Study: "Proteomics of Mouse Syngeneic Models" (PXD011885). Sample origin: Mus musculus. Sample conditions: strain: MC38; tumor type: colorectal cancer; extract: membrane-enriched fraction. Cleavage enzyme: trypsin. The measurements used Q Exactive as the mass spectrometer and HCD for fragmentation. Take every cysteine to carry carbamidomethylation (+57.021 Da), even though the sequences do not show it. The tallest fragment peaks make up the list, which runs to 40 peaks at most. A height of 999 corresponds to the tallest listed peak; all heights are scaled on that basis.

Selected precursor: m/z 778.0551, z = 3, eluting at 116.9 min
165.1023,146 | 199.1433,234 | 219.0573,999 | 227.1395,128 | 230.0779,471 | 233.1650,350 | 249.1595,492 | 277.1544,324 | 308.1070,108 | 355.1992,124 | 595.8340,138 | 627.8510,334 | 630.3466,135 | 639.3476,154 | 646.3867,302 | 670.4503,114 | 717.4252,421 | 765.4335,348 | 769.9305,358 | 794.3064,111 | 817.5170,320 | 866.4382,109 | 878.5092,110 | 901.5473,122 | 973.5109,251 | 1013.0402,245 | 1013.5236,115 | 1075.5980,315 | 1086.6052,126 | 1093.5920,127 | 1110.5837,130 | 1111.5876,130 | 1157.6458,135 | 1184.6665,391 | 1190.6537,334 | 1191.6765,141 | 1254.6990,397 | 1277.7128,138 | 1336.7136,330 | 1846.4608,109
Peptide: FCEELDPEKPADALATSLGLR (prob. 90%)
Formula: C101H162N26O35S
Calculated mass: 2331.1417 Da
Precursor error: +0.8 ppm
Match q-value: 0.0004
Taxon: Mus musculus
Measured neutral mass: 2331.143 Da
Explained peaks:
- b2, 308.1070
- PEK internal, 355.1992
- y6, 646.3867
- y7, 717.4252
- y15^2, 769.9305
- b6, 794.3064
- y9, 901.5473
- y19^2, 1013.0402
- y12, 1184.6665